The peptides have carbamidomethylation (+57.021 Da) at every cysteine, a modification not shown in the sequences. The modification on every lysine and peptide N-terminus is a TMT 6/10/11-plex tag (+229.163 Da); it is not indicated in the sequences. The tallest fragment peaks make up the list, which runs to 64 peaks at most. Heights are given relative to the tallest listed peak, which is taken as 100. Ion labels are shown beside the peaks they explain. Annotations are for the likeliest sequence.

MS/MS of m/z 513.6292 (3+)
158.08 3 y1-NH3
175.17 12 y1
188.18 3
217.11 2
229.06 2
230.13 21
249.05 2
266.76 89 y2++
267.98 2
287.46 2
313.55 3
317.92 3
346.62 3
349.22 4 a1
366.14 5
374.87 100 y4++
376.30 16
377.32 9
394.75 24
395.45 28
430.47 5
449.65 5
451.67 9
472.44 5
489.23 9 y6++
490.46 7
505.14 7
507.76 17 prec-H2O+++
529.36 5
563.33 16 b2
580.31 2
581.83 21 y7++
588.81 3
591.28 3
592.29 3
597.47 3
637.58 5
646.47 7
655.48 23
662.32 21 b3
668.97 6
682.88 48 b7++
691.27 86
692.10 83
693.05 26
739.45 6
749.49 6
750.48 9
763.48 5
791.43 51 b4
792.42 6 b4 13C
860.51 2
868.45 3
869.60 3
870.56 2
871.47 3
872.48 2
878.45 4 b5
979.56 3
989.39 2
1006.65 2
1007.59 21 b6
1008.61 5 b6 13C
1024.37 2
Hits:
- FWVESEKR, 0.99
Mods: only the fixed ones
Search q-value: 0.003
Protein: Large ribosomal subunit protein bL28 (rpmB, P0A7M4)
Taxon: Escherichia coli

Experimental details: The analysed material came from Escherichia coli. The study searched for new substrates and physiological roles of the E. coli intramembrane protease RseP. Membrane fractions from a ΔrseA ΔrseP strain expressing wild-type RseP or the proteolytically inactive RseP(E23Q) (three biological replicates each) were compared by TMT 6-plex quantitative proteomics. Digestion: trypsin. Fragment m/z values are accurate only to about 0.5.